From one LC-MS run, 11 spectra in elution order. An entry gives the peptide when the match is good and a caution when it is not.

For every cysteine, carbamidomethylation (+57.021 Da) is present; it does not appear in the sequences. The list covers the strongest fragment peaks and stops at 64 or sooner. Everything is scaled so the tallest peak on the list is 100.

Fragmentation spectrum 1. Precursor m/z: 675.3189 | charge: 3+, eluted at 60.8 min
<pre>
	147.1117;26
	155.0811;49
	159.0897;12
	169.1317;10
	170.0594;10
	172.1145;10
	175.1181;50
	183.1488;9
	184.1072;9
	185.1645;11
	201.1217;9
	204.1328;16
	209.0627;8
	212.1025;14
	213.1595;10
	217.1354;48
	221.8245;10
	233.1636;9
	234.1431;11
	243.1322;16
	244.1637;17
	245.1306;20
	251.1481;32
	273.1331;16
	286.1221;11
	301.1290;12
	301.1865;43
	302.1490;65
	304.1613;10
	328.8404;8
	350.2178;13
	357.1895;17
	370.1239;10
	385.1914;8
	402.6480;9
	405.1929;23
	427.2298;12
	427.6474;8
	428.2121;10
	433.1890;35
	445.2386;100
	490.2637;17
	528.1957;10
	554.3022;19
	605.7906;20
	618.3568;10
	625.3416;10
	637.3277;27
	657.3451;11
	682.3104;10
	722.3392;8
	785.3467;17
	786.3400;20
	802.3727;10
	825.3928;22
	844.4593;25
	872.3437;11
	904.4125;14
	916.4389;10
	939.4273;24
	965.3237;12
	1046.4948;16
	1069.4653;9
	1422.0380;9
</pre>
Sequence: IHVFGASNEQNGMFSVER selected as M+2, probability 90%
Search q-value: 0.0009; Observed mass: 2022.935 Da (M+2 peak)
What each peak is:
175.1181: y1
304.1613: y2
490.2637: y4
637.3277: y5
825.3928: y7
939.4273: y8
251.1481: b2
350.2178: b3
554.3022: b5
625.3416: b6
405.1929: b8-NH3++

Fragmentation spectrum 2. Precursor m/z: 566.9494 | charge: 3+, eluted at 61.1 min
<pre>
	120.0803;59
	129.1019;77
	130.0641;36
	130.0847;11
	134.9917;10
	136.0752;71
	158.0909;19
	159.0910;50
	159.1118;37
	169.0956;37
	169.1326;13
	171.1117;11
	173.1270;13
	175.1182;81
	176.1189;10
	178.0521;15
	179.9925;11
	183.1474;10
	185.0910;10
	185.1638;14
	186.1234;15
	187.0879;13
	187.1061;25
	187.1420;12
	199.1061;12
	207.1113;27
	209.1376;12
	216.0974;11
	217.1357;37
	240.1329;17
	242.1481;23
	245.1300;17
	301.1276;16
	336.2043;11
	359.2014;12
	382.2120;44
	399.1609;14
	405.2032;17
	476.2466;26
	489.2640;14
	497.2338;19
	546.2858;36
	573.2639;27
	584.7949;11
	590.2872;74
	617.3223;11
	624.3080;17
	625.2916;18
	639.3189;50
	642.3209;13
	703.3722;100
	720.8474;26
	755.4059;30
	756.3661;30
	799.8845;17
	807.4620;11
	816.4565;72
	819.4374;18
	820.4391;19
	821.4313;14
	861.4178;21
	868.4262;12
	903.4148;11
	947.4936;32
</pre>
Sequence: VSAYWNVDFTRPSR selected as M+1, probability 99%
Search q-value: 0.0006; Observed mass: 1697.826 Da (M+1 peak)
What each peak is:
175.1182: y1
359.2014: y3
382.2120: y6++
489.2640: y8++
546.2858: y9++
639.3189: y10++
720.8474: y11++
756.3661: y12++
799.8845: y13++
187.1061: b2
158.0909: y1-NH3
861.4178: y7-NH3
169.0956: b2-H2O
240.1329: b3-H2O
159.1118: a2
120.0803: imm F
136.0752: imm Y
159.0910: imm W

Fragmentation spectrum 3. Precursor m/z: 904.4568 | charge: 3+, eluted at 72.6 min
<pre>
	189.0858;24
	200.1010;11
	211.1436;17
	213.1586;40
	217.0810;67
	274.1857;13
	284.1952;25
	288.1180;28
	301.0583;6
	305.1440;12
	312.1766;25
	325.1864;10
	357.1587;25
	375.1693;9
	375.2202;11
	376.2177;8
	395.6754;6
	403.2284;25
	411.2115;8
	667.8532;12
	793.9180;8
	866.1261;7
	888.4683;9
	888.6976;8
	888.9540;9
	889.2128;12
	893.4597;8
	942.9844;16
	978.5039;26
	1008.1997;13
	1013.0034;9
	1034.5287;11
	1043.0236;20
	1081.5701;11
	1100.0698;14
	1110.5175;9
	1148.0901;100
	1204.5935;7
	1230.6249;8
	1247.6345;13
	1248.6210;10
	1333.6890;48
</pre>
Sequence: SEAQPIEAVFRPHCTVSVLADEVR selected as M+1, probability 90%
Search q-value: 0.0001; Observed mass: 2710.349 Da (M+1 peak)
What each peak is:
274.1857: y2
403.2284: y3
888.4683: y8
1248.6210: y11
893.4597: y15++
942.9844: y16++
978.5039: y17++
1043.0236: y18++
1148.0901: y20++
1247.6345: y22++
217.0810: b2
288.1180: b3
189.0858: a2
200.1010: internal AQ
211.1436: internal PI
213.1586: internal VL
284.1952: internal VLA

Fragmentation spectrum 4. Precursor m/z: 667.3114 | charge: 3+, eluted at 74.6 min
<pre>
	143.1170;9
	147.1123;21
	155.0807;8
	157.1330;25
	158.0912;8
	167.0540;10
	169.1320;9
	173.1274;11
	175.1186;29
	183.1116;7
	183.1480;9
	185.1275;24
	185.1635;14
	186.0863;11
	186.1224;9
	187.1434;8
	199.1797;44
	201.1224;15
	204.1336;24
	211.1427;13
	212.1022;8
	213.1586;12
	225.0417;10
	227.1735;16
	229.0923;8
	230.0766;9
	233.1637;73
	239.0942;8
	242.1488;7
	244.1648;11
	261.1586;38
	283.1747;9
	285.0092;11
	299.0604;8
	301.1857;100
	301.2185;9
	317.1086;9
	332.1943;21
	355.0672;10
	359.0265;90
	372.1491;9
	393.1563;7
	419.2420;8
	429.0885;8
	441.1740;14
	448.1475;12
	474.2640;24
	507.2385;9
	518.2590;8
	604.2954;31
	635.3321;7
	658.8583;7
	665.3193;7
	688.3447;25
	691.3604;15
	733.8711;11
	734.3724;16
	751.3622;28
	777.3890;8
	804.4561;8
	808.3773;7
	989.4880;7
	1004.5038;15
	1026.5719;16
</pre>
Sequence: ISDNMFLGANNAFSSEPGK selected as M+1, probability 90%
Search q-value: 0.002; Observed mass: 1998.912 Da (M+1 peak)
What each peak is:
147.1123: y1
204.1336: y2
301.1857: y3
604.2954: y6
751.3622: y7
201.1224: b2
186.1224: y2-H2O
283.1747: y3-H2O
183.1116: b2-H2O
173.1274: a2
242.1488: internal LGA
317.1086: internal SDN
393.1563: internal NMF
448.1475: internal SDNM

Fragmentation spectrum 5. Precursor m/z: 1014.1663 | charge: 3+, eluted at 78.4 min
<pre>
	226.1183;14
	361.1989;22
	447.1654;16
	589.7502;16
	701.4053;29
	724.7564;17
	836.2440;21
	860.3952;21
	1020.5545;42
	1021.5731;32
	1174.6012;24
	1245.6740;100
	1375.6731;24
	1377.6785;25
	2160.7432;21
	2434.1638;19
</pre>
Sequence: MENTRVEIVTTTPSSM[+15.9949]PQGYVIQVWR selected as M+2, probability 55%
Observed mass: 3039.477 Da (M+2 peak)
What each peak is:
361.1989: y2
701.4053: y5
1020.5545: y8
1245.6740: y10
860.3952: b7
1375.6731: b12
2434.1638: b22-NH3
226.1183: internal PQ

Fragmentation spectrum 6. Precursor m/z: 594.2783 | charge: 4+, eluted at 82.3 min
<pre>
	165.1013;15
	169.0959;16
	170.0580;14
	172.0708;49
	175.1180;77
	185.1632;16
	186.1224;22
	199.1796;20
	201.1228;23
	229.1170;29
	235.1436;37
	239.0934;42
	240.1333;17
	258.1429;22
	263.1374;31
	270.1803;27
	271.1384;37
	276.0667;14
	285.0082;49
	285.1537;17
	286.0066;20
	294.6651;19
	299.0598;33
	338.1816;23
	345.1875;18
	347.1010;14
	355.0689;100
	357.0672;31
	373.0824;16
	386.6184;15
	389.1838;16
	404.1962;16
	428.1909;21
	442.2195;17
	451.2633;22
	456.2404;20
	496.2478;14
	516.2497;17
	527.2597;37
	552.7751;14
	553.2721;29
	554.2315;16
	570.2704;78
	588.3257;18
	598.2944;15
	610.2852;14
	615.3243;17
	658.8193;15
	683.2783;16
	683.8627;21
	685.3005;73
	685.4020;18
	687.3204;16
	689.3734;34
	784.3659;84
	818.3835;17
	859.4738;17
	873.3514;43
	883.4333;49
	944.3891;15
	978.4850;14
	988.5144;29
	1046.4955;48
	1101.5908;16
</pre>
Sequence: SPWGVACDALGNVYVVDSGNHR selected as M+1, probability 99%
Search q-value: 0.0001; Observed mass: 2373.084 Da (M+1 peak)
What each peak is:
175.1180: y1
570.2704: y5
685.3005: y6
784.3659: y7
883.4333: y8
442.2195: y8++
1046.4955: y9
658.8193: y12++
428.1909: b4
527.2597: b5
598.2944: b6
873.3514: b8
944.3891: b9
271.1384: internal GNV
285.1537: internal LGN
347.1010: internal ACD

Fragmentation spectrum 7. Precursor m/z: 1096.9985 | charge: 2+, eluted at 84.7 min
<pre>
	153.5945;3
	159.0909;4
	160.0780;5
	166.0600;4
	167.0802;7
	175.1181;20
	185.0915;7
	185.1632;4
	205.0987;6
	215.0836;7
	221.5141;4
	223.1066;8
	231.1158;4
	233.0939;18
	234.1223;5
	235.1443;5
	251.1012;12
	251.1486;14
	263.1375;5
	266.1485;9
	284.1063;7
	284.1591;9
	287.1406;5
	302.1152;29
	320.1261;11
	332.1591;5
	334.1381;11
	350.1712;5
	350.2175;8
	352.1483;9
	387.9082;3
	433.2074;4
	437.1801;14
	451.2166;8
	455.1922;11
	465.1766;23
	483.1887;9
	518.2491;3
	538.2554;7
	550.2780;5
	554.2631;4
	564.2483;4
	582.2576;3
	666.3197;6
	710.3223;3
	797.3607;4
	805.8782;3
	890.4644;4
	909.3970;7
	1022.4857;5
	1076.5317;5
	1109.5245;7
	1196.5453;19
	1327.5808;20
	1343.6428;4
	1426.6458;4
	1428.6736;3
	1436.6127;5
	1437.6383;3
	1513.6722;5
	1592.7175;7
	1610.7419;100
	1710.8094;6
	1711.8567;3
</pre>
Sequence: MTSYVPSVMSSLNEQTFDR selected as M+1, probability 99%
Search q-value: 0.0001; Observed mass: 2191.982 Da (M+1 peak)
What each peak is:
175.1181: y1
538.2554: y4
666.3197: y5
909.3970: y7
1022.4857: y8
1109.5245: y9
1196.5453: y10
1327.5808: y11
1426.6458: y12
1513.6722: y13
1610.7419: y14
805.8782: y14++
233.0939: b2
320.1261: b3
483.1887: b4
582.2576: b5
1592.7175: y14-H2O
797.3607: y14-NH3++
215.0836: b2-H2O
302.1152: b3-H2O
465.1766: b4-H2O
564.2483: b5-H2O
205.0987: a2
455.1922: a4
554.2631: a5
167.0802: internal PS-H2O
185.0915: internal PS
223.1066: internal SY-CO
231.1158: internal VM
235.1443: internal YV-CO
251.1012: internal SY
263.1375: internal YV
266.1485: internal VPS-H2O
284.1591: internal VPS
332.1591: internal SYV-H2O
334.1381: internal TSY-H2O
350.1712: internal SYV
352.1483: internal TSY
451.2166: internal TSYV

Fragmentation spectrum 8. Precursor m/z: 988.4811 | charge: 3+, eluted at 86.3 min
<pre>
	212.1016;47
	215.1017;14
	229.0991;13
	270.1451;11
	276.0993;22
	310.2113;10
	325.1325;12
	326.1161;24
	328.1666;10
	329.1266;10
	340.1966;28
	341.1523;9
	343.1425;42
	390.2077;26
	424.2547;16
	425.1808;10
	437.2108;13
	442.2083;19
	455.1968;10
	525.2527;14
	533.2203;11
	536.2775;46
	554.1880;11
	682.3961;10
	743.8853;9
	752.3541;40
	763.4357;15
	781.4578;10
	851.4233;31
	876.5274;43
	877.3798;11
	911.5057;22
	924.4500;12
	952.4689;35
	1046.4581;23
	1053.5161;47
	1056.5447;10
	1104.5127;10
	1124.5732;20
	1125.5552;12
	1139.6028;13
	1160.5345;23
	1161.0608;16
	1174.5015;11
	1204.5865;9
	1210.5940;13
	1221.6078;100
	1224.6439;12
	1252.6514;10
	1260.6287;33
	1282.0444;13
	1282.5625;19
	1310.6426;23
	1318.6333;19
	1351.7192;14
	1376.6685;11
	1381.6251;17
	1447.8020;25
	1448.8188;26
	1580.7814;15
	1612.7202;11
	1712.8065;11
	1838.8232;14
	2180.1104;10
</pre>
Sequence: NPMVTVLRPDGAVTECPATTVTDVFDR selected as M+2, probability 99%
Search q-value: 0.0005; Observed mass: 2962.421 Da (M+2 peak)
What each peak is:
437.2108: y3
536.2775: y4
752.3541: y6
851.4233: y7
952.4689: y8
1053.5161: y9
1221.6078: y11
1381.6251: y12
1838.8232: y17
1260.6287: y23++
212.1016: b2
343.1425: b3
442.2083: b4
911.5057: b8
1580.7814: b15
1204.5865: y11-NH3
325.1325: b3-H2O
326.1161: b3-NH3
425.1808: b4-NH3
525.2527: b5-H2O
215.1017: internal DV
229.0991: internal PM
270.1451: internal PAT
328.1666: internal PMV
329.1266: internal CPA

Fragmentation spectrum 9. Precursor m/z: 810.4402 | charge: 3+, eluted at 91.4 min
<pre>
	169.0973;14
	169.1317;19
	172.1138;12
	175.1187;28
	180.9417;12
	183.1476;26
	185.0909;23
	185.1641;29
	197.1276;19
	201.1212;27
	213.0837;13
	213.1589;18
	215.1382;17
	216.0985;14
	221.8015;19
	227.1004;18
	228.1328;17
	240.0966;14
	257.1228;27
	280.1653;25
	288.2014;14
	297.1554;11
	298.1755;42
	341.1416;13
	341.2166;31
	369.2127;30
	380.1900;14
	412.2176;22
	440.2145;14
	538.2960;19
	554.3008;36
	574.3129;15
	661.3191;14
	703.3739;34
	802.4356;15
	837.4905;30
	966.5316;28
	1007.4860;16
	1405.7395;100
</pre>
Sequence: LVQQSVPSLAPENVEALVHELR selected as M+1, probability 90%
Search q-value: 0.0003; Observed mass: 2428.299 Da (M+1 peak)
What each peak is:
175.1187: y1
288.2014: y2
554.3008: y4
837.4905: y7
966.5316: y8
1405.7395: y12
703.3739: y12++
213.1589: b2
341.2166: b3
538.2960: b5-H2O
185.1641: a2
169.0973: internal AP
169.1317: internal VP-CO
185.0909: internal PS
197.1276: internal VP
201.1212: internal SL
216.0985: internal QS
227.1004: internal PE
228.1328: internal VQ
257.1228: internal QQ
280.1653: internal PSL-H2O
298.1755: internal PSL
341.1416: internal PEN
369.2127: internal PSLA
380.1900: internal HEL
412.2176: internal QSVP
440.2145: internal PENV

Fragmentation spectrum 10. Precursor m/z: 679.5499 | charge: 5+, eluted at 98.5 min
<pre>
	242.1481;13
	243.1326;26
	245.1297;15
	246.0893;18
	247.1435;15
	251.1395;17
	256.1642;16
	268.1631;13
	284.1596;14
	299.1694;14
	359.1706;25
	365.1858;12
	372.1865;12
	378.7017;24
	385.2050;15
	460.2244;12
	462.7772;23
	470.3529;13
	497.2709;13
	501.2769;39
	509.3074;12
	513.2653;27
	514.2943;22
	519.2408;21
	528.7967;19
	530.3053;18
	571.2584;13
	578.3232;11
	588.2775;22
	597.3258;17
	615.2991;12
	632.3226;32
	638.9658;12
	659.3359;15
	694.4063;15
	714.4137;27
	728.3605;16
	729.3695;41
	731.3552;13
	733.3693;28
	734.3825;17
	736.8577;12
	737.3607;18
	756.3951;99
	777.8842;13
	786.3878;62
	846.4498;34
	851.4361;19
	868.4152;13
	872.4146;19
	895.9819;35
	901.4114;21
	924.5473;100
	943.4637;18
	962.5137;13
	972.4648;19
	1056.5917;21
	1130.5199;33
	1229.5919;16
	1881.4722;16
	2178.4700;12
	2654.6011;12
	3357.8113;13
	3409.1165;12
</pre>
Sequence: LMNTLKQEDGLNDLSATVTYLQSVPEVNAAR selected as M+3, probability 60%
Observed mass: 3392.713 Da (M+3 peak)
What each peak is:
530.3053: y5
659.3359: y6
756.3951: y7
378.7017: y7++
245.1297: b2
359.1706: b3
460.2244: b4
736.8577: b13++
872.4146: b16++
513.2653: y5-NH3
851.4361: y16-NH3++
737.3607: b13++ isotope

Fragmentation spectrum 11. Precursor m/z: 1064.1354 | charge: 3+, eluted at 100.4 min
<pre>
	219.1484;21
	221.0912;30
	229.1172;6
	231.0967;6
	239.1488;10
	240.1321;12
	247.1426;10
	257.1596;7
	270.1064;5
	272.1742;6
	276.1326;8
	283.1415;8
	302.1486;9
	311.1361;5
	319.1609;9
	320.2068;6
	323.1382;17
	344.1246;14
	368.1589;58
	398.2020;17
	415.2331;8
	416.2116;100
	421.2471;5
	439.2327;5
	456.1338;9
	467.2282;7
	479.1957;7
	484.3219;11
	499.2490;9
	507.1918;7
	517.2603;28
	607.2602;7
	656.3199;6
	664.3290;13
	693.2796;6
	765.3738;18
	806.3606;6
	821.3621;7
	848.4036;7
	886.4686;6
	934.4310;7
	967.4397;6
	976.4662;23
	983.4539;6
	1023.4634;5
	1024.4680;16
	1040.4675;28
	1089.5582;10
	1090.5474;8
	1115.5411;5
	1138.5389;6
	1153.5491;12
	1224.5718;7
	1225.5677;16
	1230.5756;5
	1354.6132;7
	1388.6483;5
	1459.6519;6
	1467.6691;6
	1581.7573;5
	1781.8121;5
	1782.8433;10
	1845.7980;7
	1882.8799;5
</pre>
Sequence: GYFVEDDGGFQKPMDYWIGAM[+15.9949]TFTPDGK selected as M+2, probability 90%
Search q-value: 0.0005; Observed mass: 3189.384 Da (M+2 peak)
What each peak is:
319.1609: y3
416.2116: y4
517.2603: y5
664.3290: y6
765.3738: y7
983.4539: y9
1040.4675: y10
1153.5491: y11
1845.7980: y16
221.0912: b2
368.1589: b3
467.2282: b4
398.2020: y4-H2O
499.2490: y5-H2O
976.4662: y10-CH4SO
1089.5582: y11-CH4SO
1781.8121: y16-CH4SO
693.2796: b6-H2O
439.2327: a4
219.1484: internal FV-CO
229.1172: internal VE
247.1426: internal FV
257.1596: internal QK
270.1064: internal PDG
276.1326: internal FQ
283.1415: internal YF-CO
311.1361: internal YF
344.1246: internal PMD
507.1918: internal PMDY

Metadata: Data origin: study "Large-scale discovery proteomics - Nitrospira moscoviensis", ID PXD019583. The sample material stems from Nitrospira moscoviensis. Recorded for this sample: run type: fraction series; strain: M-1; genome: NZ_CP011801.1; material: cells; medium: NOB mineral salts medium with nitrite; setting: membrane bioreactor, steady state; extract: soluble protein fraction, high pH reversed-phase fractionated; fraction: high pH fraction 6. Protease for the digest: trypsin. Recorded on Q Exactive.